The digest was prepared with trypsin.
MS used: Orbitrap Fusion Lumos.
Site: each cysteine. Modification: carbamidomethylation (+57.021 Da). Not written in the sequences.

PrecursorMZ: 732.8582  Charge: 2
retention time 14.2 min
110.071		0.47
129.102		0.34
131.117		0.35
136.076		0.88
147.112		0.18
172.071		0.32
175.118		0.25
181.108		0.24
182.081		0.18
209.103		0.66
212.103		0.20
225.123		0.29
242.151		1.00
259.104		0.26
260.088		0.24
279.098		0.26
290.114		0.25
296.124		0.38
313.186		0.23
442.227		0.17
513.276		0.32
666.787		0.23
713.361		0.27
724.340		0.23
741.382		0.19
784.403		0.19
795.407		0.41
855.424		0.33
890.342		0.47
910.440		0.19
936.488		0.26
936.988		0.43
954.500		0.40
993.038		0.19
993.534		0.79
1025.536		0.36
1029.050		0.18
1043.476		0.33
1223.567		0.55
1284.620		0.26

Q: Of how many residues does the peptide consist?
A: It has 15 residues.

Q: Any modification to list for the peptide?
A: No, nothing to report.

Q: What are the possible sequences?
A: IQAEKGNGGVASGNY (99%)

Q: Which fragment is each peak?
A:
242.151 b(2)
136.076 immonium Y
1223.567 y(13)
954.500 b(10)
296.124 y(2)
1025.536 b(11)
855.424 b(9)
513.276 b(11)++
172.071 int(GN)
225.123 b(2)-NH3
279.098 y(2)-NH3
936.488 b(10)-H2O
259.104 int(SGN)
313.186 b(3)
741.382 b(7)
182.081 y(1)
442.227 b(4)